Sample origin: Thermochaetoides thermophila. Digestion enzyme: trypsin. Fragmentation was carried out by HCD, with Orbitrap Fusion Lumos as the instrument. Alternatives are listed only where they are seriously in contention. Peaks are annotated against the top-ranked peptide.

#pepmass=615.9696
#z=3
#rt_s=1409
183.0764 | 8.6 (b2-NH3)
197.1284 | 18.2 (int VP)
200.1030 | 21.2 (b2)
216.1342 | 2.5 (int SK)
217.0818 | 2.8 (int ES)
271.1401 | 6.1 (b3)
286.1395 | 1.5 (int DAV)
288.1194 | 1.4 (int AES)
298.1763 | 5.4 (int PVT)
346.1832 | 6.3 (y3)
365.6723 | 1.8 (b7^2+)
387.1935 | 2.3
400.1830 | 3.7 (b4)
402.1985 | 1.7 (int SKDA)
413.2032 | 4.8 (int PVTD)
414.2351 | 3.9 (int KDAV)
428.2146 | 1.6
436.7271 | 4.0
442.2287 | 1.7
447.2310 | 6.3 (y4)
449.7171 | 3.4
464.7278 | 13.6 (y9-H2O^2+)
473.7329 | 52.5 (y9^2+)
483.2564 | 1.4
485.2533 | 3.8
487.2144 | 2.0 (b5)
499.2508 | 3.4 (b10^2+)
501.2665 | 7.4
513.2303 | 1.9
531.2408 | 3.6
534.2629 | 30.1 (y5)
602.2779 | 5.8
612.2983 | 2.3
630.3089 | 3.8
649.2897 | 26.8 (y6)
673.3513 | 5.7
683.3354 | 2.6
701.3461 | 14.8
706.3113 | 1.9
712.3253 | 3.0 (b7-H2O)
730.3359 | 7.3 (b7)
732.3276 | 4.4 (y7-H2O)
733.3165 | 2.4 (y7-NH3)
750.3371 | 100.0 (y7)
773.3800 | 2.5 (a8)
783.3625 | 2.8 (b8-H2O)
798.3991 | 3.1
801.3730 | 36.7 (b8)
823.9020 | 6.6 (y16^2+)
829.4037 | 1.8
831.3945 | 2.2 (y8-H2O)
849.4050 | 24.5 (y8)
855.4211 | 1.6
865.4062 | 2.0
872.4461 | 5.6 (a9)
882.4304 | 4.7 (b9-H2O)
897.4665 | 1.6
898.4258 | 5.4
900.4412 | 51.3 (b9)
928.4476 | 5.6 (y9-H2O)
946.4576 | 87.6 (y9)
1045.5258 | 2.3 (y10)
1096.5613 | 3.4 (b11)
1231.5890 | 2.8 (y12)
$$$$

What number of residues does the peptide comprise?
It has 18 residues.

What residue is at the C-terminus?
R, that is, arginine.

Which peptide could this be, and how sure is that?
AQAESKDAVPVTDSTGNR 0.99

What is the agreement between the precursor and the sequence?
The error is +0.3 ppm relative to the theoretical m/z of 615.9694.

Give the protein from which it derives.
Acyl-CoA desaturase (CTHT_0029500, G0S862, Chaetomium thermophilum), residues 441 to 458.